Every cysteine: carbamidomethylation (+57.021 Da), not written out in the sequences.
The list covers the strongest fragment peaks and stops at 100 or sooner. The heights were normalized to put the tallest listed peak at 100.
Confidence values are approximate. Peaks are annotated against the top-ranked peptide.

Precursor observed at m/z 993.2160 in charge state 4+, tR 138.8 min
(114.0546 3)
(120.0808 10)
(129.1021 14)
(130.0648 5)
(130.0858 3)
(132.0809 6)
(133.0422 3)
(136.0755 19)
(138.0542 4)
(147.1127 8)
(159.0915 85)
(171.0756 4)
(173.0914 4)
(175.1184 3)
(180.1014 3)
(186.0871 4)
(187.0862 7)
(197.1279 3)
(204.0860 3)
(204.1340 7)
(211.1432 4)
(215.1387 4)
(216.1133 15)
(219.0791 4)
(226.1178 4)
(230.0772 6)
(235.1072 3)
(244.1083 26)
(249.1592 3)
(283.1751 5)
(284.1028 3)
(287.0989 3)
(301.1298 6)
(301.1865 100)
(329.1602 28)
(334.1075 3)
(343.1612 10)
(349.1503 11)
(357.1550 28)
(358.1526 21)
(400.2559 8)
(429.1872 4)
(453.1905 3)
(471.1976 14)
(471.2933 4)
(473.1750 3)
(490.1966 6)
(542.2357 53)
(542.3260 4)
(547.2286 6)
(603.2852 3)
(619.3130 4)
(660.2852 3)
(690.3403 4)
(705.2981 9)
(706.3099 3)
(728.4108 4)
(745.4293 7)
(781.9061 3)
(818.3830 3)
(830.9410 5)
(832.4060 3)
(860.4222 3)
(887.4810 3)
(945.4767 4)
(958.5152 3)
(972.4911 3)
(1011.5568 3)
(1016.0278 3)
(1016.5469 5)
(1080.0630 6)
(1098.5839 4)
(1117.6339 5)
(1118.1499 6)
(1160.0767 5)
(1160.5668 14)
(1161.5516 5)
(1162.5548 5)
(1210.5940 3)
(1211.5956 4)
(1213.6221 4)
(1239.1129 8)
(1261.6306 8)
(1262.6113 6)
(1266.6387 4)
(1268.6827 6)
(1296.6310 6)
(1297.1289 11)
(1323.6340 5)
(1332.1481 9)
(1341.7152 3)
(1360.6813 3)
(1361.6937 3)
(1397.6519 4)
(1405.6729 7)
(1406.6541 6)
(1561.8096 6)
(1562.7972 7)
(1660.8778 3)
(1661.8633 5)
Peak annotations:
147.11: y1+
204.13: y2+
301.19: y3+
400.26: y4+
471.29: y5+
542.33: y6+
728.41: y7+
1011.56: y10+
1098.58: y11+
1213.62: y12+
1341.72: y13+
1561.81: y15+
1660.88: y16+
830.94: y16++
887.48: y17++
958.52: y19++
1016.03: y20++
1080.06: y21++
1160.08: y22++
1210.59: y23++
1239.11: y24++
1296.63: y25++
1332.15: y26++
1405.67: y27++
114.05: b1+
171.08: b2+
357.16: b3+
471.20: b4+
542.24: b5+
705.30: b6+
818.38: b7+
129.10: y1-H2O+
130.09: y1-NH3+
283.18: y3-H2O+
1323.63: y26-NH3++
453.19: b4-H2O+
329.16: a3+
186.09: NA internal
197.13: VP internal
216.11: GW-CO internal
219.08: M(ox)A internal
230.08: DN internal
235.11: AY internal
244.11: GW internal
301.13: WN internal
334.11: M(ox)AD internal
343.16: IDN internal
349.15: NAY internal
358.15: GWN internal
429.19: GWNA internal
490.20: DNLM(ox) internal
133.04: imm(C(cam))
136.08: imm(Y)
159.09: imm(W)
1297.13: y25++ 13C
Top candidate: (ac)-AGWNAYIDNLM(ox)ADGTCQDAAIVGYKDSPSVWAAVPGK
Conf.: near certain, 99%
Modifications: acetylation on the N-terminus and oxidation on M11 | Monoisotopic mass: 3968.8349 Da | Explained intensity: 75% | Protein match: Profilin-1 (PFN1, P07737) | Organism: Homo sapiens | Neutral mass: 3968.835 Da

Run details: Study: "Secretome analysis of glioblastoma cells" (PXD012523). Origin (species): Homo sapiens. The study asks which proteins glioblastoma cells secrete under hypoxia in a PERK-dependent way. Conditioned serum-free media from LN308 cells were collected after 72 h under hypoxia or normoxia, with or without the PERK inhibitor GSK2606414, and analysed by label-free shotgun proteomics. The sample: strain: LN308 glioblastoma cell line; material: conditioned medium (secretome); medium: serum-free DMEM; extract: ethanol-precipitated proteins, tryptic digest. Digest: trypsin. Spectra from Q Exactive, fragmentation method HCD.